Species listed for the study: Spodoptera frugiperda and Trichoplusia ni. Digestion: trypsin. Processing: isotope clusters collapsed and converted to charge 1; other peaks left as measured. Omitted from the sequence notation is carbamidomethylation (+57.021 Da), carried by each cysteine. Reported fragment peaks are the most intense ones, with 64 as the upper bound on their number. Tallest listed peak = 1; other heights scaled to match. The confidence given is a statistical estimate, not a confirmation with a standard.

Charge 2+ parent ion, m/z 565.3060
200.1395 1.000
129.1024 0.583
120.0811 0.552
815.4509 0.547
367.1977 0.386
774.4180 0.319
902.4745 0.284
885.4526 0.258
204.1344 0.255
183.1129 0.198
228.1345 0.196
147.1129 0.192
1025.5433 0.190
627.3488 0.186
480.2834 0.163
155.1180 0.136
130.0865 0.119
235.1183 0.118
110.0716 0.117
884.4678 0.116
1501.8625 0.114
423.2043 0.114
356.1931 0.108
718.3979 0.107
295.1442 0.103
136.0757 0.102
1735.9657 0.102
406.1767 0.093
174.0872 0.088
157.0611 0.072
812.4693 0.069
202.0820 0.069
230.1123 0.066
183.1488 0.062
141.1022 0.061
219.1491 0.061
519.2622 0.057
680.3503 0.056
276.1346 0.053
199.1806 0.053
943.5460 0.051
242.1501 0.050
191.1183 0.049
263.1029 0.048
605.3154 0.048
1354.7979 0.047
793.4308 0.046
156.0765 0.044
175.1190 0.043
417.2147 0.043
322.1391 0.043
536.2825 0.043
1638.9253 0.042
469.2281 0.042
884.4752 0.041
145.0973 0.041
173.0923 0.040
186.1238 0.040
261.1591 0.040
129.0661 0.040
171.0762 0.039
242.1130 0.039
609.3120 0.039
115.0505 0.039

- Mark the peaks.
  y1 (147.1129) | y2 (204.1344) | y3 (367.1977) | y4 (480.2834) | y5 (627.3488) | y6 (774.4180) | y7 (902.4745) | b2 (228.1345) | b3 (356.1931) | y1-18 (129.1024) | y1-17 (130.0865) | y2-18 (186.1238) | y7-17 (885.4526) | a2 (200.1395) | int LQ (242.1501) | int FL (261.1591) | int QF (276.1346) | int FF (295.1442) | int QFF (423.2043) | imm F (120.0811) | imm Y (136.0757)

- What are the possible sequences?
  NLQFFLYGK (99%)

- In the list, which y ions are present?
  y1, y2, y3, y4, y5, y6 and y7.

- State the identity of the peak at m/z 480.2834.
  Ion y4 is the peak at m/z 480.2834: the last 4 residues (LYGK), charge 1+.

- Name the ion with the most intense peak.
  m/z: 200.1395 | Ion: a2 | Description: the first 2 residues (NL), charge 1+, minus CO